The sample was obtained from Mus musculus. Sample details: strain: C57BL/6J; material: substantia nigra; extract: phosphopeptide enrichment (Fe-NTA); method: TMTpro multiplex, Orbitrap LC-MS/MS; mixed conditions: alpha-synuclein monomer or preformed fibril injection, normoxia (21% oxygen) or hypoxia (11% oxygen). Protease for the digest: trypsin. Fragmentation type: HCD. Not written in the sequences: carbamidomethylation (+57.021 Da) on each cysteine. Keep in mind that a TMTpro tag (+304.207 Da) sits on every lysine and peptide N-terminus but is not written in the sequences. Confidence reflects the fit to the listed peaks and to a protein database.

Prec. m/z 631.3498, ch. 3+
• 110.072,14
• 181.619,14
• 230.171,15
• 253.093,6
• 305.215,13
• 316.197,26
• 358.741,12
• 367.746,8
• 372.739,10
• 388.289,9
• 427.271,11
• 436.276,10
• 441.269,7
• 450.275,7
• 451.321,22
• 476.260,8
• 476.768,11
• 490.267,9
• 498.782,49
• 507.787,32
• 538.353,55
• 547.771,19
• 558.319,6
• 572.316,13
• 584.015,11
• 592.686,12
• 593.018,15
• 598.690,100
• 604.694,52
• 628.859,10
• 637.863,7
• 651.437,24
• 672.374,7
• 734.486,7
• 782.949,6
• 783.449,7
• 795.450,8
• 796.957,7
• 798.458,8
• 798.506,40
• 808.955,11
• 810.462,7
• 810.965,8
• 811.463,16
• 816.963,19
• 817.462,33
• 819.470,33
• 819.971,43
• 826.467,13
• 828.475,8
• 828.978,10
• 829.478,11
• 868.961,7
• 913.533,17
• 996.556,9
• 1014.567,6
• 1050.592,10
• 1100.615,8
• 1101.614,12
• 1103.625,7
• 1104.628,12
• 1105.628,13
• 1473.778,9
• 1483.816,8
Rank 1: RTS[Phospho]IHDFLSK
Probability: 70%
Next best: RT[Phospho]SIHDFLSK (30%)
Positional isomers that this scan does not fully resolve.
Explained peaks (best match):
451.32  y1
538.35  y2
651.44  y3
798.51  y4
913.53  y5
1050.59  y6
547.77  b6++
316.20  b3-H3PO4++
372.74  b4-H3PO4++
441.27  b5-H3PO4++
996.56  b6-H3PO4
498.78  b6-H3PO4++
572.32  b7-H3PO4++
628.86  b8-H3PO4++
672.37  b9-H3PO4++
598.69  parent-H3PO4+++
253.09  int HD
110.07  imm(H)
305.22  cleaved tag